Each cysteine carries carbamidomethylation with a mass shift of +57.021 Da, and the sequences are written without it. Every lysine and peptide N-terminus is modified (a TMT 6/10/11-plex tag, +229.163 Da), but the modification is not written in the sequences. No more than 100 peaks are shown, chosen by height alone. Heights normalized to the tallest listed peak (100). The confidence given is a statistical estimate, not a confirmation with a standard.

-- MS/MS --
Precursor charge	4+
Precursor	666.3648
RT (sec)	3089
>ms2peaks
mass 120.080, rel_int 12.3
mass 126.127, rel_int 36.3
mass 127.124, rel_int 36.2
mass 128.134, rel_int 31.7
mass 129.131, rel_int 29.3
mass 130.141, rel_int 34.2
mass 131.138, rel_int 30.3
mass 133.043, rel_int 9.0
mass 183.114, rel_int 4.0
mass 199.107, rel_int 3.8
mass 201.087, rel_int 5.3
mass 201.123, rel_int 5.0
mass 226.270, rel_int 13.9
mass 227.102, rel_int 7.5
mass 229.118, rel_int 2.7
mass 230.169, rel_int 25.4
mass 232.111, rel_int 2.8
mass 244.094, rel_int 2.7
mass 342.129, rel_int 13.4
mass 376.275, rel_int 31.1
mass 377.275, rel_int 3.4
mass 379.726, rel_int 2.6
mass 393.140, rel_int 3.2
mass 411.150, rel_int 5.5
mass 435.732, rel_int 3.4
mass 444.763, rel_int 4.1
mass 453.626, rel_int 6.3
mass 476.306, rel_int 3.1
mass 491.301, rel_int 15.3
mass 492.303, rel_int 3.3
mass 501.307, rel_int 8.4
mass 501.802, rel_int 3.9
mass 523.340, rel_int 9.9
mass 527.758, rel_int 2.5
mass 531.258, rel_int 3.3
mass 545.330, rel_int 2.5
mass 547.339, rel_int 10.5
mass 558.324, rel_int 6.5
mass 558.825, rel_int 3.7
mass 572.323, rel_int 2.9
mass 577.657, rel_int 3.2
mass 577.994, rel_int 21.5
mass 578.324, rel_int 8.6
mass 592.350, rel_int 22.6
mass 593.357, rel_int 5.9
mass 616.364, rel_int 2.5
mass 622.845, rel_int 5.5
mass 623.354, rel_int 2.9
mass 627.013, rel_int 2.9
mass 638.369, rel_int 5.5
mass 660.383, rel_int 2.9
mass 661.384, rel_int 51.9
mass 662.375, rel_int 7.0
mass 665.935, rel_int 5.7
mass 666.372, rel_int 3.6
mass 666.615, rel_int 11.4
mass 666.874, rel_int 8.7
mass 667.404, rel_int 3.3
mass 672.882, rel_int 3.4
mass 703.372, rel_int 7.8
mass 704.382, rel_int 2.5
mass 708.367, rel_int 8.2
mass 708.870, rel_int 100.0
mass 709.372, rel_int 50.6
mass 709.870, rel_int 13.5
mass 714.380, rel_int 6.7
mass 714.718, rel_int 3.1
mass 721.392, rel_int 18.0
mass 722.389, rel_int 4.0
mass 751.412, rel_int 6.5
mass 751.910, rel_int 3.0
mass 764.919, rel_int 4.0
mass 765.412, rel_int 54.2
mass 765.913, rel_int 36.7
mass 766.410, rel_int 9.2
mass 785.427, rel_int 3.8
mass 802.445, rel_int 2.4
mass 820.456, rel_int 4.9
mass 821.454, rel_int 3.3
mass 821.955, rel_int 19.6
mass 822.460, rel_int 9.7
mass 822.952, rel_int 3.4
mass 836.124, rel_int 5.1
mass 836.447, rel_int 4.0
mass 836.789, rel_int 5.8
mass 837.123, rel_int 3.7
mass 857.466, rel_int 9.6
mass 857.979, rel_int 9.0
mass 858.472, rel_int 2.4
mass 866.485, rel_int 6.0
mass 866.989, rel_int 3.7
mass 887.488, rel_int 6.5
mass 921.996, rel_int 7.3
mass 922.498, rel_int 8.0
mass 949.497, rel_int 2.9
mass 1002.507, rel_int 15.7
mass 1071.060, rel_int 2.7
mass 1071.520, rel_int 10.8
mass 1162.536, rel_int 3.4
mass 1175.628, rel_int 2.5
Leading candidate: EGDKINEGDLIAEVETDK - 99%
Modified residues: only the fixed ones
Share of listed intensity explained: 65%
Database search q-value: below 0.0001
From protein: Dihydrolipoyllysine-residue acetyltransferase component of pyruvate dehydrogenase complex, mitochondrial (DLAT, P10515)
Taxon: Homo sapiens
Order taken from the database: E1-D3, G8-D9
Annotated peaks: 126.127 (reporter ion), 127.124 (reporter ion), 128.134 (reporter ion), 129.131 (reporter ion), 130.141 (reporter ion), 131.138 (reporter ion), 201.087 (internal AE), 201.123 (internal DL-28), 229.118 (internal DL), 230.169 (intact tag), 244.094 (internal NE), 376.275 (y1), 377.275 (y1 isotope), 444.763 (b4^2+), 491.301 (y2), 492.303 (y2 isotope), 501.307 (b5^2+), 531.258 (b3), 558.324 (b6^2+), 558.825 (b6^2+ isotope), 592.350 (y3), 593.357 (y3 isotope), 622.845 (b7^2+), 703.372 (y4-18), 708.870 (b9^2+), 709.372 (b9^2+ isotope), 709.870 (b9^2+ 2nd isotope), 721.392 (y4), 722.389 (y4 isotope), 765.412 (b10^2+), 765.913 (b10^2+ isotope), 766.410 (b10^2+ 2nd isotope), 802.445 (y5-18), 820.456 (y5), 821.454 (y5 isotope), 821.955 (b11^2+), 822.460 (b11^2+ isotope), 857.466 (b12^2+), 921.996 (b13^2+), 922.498 (b13^2+ isotope), 949.497 (y6)

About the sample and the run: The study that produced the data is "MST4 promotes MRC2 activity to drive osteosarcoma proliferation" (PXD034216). Sample organism: Homo sapiens. Experimental condition: strain: SaOS-2; material: osteosarcoma cells; tmt mix: MST4 overexpression and empty vector control, three replicates each. The protein sample was treated with trypsin for digestion. Tandem mass spectra were obtained on Orbitrap Fusion by means of HCD fragmentation.